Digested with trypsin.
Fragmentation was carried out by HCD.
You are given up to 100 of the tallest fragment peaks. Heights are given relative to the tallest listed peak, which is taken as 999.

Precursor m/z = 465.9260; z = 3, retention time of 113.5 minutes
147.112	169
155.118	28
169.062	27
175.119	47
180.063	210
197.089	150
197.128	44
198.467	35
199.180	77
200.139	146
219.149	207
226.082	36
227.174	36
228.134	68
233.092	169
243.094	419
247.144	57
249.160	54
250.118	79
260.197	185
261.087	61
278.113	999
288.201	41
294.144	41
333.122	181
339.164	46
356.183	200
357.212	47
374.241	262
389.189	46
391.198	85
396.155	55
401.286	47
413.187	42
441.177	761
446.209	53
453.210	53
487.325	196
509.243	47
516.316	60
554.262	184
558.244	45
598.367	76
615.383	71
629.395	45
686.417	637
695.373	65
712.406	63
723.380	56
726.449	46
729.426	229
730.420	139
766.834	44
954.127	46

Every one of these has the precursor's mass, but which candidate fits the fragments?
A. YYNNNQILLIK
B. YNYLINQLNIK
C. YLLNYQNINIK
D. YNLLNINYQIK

B.

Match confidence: firm, 99%
Identified fragments:
147.112	y1
199.180	LI-CO internal
200.139	IN-CO internal
227.174	LI internal
228.134	IN internal
250.118	a2
260.197	y2
261.087	b2-NH3
278.113	b2
357.212	y3-NH3
374.241	y3
391.198	NYL internal
413.187	a3
441.177	b3
487.325	y4
554.262	b4
615.383	y5
712.406	y6-NH3
729.426	y6